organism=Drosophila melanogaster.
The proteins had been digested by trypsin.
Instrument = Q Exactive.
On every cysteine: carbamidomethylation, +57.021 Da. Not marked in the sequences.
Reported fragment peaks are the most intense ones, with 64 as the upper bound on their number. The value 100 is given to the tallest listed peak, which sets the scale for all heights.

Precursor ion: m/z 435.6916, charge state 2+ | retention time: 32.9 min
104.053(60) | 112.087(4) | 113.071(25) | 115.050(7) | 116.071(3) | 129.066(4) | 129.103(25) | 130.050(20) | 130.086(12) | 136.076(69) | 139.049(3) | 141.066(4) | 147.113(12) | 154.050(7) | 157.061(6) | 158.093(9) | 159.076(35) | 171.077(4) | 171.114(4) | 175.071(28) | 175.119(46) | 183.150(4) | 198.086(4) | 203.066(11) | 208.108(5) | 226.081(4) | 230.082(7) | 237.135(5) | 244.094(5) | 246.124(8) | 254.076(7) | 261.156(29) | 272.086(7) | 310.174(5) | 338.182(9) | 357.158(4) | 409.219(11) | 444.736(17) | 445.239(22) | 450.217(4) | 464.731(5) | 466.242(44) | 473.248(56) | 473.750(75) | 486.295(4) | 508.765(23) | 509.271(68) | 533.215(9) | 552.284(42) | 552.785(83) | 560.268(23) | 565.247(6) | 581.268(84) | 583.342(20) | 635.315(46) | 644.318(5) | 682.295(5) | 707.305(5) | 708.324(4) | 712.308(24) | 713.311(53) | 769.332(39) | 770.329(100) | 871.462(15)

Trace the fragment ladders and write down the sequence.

The neutral mass is 869.369 Da for the 2+ precursor at m/z 435.6916.

y ions in order from the C-terminus, measured from water plus a proton (19.018):
y1 175.119: +156.101 = R
y2 338.182: +163.063 = Y
y3 466.242: +128.060 = Q
y4 581.268: +115.026 = D
y5 712.308: +131.040 = M
y6 769.332: +57.024 = G
End of the y ladder to MH+: 101.04 = T

The peptide assignment is TGMDQYR, for which the calculated mass is 869.370 Da.

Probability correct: 99%
Marked peaks:
| m/z | ion |
|---|---|
| 104.053 | imm M |
| 112.087 | imm R-NH3 |
| 136.076 | imm Y |
| 141.066 | b(2)-H2O |
| 158.093 | y(1)-NH3 |
| 159.076 | b(2) |
| 175.119 | y(1) |
| 338.182 | y(2) |
| 466.242 | y(3) |
| 581.268 | y(4) |
| 712.308 | y(5) |
| 769.332 | y(6) |